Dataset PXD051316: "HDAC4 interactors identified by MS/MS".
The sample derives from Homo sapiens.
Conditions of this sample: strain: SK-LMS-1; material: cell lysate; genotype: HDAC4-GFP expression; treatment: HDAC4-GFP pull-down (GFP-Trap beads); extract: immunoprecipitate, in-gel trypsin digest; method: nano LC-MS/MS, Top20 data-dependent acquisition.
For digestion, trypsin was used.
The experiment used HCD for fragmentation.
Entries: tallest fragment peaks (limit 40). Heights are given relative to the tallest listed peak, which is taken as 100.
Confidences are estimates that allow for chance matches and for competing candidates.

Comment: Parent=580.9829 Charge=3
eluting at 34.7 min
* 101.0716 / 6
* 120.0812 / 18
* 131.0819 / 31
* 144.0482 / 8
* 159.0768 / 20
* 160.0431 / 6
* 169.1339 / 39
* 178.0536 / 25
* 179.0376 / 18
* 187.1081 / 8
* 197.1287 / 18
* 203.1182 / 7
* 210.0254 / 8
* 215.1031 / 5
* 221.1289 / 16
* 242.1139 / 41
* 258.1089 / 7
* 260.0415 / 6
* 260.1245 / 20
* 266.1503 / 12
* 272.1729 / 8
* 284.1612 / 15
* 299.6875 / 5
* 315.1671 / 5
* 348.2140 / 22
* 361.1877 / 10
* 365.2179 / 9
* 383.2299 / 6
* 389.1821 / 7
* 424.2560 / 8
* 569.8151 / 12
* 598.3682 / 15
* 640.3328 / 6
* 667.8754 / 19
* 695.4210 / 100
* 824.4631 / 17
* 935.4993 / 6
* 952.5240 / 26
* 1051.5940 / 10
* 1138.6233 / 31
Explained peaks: 272.1729 y2 +PR, 598.3682 y5 +PTK, 299.6875 y5^2, 695.4210 y6 +P, 348.2140 y6^2, 824.4631 y7 +E, 952.5240 y8 +Q, 1051.5940 y9 +V, 1138.6233 y10 +S, 569.8151 y10^2, 667.8754 y12^2 +PV, 159.0768 b2 +SA, 260.1245 b3 +T, 935.4993 y8-17, 242.1139 b3-18, 389.1821 b4-18, 131.0819 a2, 169.1339 int(PV-28), 187.1081 int(VS), 197.1287 int(PV), 258.1089 int(QE), 266.1503 int(PVS-18), 284.1612 int(PVS), 315.1671 int(SVQ), 383.2299 int(PVSV), 424.2560 int(PPTK), 640.3328 int(PVSVQE), 101.0716 immonium Q, 120.0812 immonium F
Suggested sequence: SATFPVSVQEPPTKPR
Confidence in the match: firm
Molecular formula: C78H125N21O24
Precursor mass error: +3.6 ppm
Share of listed intensity explained: 82%
From protein: Histone deacetylase 4 (HDAC4, P56524)
Order not shown by the fragments: S1-A2, P5-V6, P12-K14, P15-R16